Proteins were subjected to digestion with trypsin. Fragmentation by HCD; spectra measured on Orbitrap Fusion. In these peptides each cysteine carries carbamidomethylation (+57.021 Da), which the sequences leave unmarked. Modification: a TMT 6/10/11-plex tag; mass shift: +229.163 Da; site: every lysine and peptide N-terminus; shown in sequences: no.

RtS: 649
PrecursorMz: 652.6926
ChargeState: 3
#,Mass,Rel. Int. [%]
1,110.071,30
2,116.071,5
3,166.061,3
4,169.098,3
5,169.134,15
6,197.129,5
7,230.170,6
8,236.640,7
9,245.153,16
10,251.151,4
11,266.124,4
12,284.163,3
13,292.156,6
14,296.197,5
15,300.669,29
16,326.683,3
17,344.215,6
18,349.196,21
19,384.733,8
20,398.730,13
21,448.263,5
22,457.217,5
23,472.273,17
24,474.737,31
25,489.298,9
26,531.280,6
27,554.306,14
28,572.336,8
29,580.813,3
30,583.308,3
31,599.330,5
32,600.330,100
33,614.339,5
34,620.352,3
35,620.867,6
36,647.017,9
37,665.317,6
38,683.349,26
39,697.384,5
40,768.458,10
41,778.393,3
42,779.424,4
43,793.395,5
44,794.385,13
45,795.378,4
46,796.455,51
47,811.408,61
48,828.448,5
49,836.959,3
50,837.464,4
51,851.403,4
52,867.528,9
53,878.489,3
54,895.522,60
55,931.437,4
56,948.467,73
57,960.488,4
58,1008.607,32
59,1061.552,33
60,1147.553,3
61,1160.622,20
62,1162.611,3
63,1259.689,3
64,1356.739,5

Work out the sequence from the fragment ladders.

The neutral mass is 1955.056 Da for the 3+ precursor at m/z 652.6926.

Reading the y ions from the C-terminus, with water plus a proton (19.018) as the start:
y1 116.071: +97.053 = P
y3 284.163: +168.092 = possibly A + P
y5 554.306: +270.143 = possibly N + R
y6 683.349: +129.043 = E
y7 811.408: +128.059 = Q
y8 948.467: +137.059 = H
y9 1061.552: +113.085 = L/I
y10 1160.622: +99.070 = V
y11 1259.689: +99.067 = V
y12 1356.739: +97.050 = P
Delta (MH+ - last y): 599.32 = a gap of unknown composition

b series | from N-terminus | start H+ (1.007):
b1 344.215: +343.208 = N with the terminal +229.16
b2 472.273: +128.058 = Q
b3 600.330: +128.057 = Q
b4 697.384: +97.054 = P
b5 796.455: +99.071 = V
b6 895.522: +99.067 = V
b7 1008.607: +113.085 = L/I

Reading, N- to C-terminus: NQQPVVLHQE{270.143}{168.092}P (unresolved stretches are given as masses). Mass does not tell L from I, so L stands for either.

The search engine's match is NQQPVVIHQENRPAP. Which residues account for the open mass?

NR weighs 270.144, for the gap of 270.143.
PA weighs 168.090, for the gap of 168.092.
The whole peptide comes to 1955.054 Da, against 1955.056 measured.

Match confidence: 99%
Assigned peaks:
imm(H): 110.07
y1: 116.07
y2-H2O: 169.10
int. PV-CO: 169.13
int. PV: 197.13
tag ion: 230.17
int. IH: 251.15
int. HQ: 266.12
y3: 284.16
int. PVV: 296.20
b1: 344.22
b2: 472.27
y8^2: 474.74
y9^2: 531.28
y5: 554.31
a3: 572.34
y10^2: 580.81
b3-NH3: 583.31
b3: 600.33
precursor-NH3^3: 647.02
y6: 683.35
b4: 697.38
a5: 768.46
b5-NH3: 779.42
y7-H2O: 793.40
y7-NH3: 794.39
b5: 796.46
y7: 811.41
b12-NH3^2: 828.45
b12^2: 836.96
b12^2+i: 837.46
a6: 867.53
b6-NH3: 878.49
b6: 895.52
y8-NH3: 931.44
y8: 948.47
b7: 1008.61
y9: 1061.55
y10: 1160.62
y11: 1259.69
y12: 1356.74